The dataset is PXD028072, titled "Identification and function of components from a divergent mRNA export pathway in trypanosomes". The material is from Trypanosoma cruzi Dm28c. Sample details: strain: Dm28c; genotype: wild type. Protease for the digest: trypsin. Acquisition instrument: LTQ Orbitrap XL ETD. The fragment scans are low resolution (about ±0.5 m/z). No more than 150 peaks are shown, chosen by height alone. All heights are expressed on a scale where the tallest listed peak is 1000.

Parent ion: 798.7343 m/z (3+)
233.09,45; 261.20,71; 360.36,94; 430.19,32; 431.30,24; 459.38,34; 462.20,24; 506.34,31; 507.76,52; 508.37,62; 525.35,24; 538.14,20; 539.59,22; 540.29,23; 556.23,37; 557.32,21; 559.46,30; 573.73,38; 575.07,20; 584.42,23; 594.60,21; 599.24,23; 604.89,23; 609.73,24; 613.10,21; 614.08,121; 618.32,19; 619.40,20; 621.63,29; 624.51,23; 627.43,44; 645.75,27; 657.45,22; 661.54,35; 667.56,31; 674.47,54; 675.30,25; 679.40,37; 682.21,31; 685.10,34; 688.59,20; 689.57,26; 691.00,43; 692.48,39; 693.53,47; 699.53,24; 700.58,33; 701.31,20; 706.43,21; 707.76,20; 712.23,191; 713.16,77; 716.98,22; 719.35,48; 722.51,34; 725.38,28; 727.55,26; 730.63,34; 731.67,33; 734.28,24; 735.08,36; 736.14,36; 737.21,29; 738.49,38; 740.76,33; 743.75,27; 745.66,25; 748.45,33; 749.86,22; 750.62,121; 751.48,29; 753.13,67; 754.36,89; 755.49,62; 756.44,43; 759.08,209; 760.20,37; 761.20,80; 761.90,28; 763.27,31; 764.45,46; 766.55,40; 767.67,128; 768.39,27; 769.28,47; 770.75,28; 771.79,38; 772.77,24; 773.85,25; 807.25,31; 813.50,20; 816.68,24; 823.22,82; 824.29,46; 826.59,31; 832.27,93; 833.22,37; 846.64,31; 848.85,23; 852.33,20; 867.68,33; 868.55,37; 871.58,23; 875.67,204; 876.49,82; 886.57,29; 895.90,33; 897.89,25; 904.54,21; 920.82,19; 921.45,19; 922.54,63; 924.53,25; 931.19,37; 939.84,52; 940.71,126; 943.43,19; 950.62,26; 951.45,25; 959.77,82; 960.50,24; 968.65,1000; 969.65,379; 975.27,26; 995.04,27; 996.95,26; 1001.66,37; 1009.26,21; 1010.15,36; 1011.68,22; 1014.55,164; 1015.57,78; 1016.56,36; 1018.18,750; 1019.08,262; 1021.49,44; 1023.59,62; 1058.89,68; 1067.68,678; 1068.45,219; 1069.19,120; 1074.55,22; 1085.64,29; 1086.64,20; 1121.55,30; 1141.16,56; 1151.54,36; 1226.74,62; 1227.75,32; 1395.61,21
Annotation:
| m/z | ion |
|---|---|
| 1014.55 | y9 |
| 1085.64 | y10 |
| 750.62 | y14++ |
| 832.27 | y15++ |
| 875.67 | y16++ |
| 968.65 | y18++ |
| 1018.18 | y19++ |
| 360.36 | b3 |
| 823.22 | y15-H2O++ |
| 959.77 | y18-H2O++ |
| 712.23 | y20+++ or b20+++ |
| 1067.68 | y20++ or b20++ |
| 1015.57 | y9 isotope |
| 1086.64 | y10 isotope |
Top candidate: LFVVGESYGGHYAPATAHYINK 0.99
Monoisotopic mass: 2393.1804 Da
Bond coverage: 7 of 21
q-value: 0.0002
Organism: Trypanosoma cruzi
Neutral mass: 2393.181 Da